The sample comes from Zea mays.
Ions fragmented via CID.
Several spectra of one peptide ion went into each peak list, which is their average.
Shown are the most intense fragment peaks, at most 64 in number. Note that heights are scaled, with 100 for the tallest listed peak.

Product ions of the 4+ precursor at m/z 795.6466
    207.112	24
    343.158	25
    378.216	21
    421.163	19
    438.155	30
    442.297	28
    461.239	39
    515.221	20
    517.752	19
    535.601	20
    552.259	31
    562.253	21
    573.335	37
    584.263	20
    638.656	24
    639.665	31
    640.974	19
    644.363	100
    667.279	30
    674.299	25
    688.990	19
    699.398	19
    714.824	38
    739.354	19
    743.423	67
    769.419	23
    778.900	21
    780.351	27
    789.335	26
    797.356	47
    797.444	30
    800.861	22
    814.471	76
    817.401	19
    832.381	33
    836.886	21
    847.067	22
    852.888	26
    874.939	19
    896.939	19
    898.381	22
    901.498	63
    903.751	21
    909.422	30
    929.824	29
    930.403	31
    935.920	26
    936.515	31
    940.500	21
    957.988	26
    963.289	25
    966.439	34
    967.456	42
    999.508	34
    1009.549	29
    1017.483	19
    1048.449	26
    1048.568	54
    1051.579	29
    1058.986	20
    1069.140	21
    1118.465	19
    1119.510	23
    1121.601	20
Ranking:
1) AISNAGLESSHVDFFEINEAFSAVALANQK (prob. 90%)
Mods: none
Elemental formula: C141H215N37O47
Intensity explained: 31%
What each peak is: y6 (644.363); y8 (814.471); y7 (743.423); y9 (901.498); y10 (1048.568); b14++ (714.824); y5 (573.335); b18++ (966.439); y8-NH3 (797.444); b17++ (909.422); b16++ (852.888); b8-NH3 (739.354)